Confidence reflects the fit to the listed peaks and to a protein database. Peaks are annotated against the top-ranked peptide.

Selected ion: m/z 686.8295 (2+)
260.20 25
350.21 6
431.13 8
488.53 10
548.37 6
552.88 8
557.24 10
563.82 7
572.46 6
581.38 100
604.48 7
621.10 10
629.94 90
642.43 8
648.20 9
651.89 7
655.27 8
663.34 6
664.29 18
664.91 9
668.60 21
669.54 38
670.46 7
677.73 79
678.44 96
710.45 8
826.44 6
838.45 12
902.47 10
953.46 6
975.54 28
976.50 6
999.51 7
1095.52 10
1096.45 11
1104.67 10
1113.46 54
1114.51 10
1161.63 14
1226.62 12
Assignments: y10++ = 581.38; y11++ = 629.94; parent-H2O++ = 677.73; b10+ = 1113.46; y8+ = 975.54; y2+ = 260.20; y10+ = 1161.63; b11+ = 1226.62; y7+ = 838.45; b10-NH3+ = 1096.45; y9+ = 1104.67; y11-H2O++ = 621.10; b10++ = 557.24; b10+ 13C = 1114.51; y8++ = 488.53; b10-H2O+ = 1095.52; y9++ = 552.88; y6+ = 710.45; y8+ 13C = 976.50; b7+ = 826.44; b6+ = 663.34; y10-H2O++ = 572.46
Leading candidate: NPGEHQYATDIK
Conf.: very high
PTMs: none
Formula: C59H89N17O21
Share of listed intensity explained: 65%
Species: Staphylococcus aureus
Measured neutral mass: 1371.644 Da
Order not shown by the fragments: A8-D10

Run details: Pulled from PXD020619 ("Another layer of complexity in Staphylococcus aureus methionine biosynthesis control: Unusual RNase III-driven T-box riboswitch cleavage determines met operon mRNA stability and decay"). Sample from Staphylococcus aureus subsp. aureus str. Newman. Sample conditions: strain: Newman; material: cells; medium: chemically defined medium without methionine; treatment: methionine addition after methionine deprivation; dose: 10 mM methionine; time: 240 min after methionine addition; method: Orbitrap Elite, label-free. Digested with trypsin. Ions fragmented via CID. MS2 resolution: low (0.5 m/z tolerance).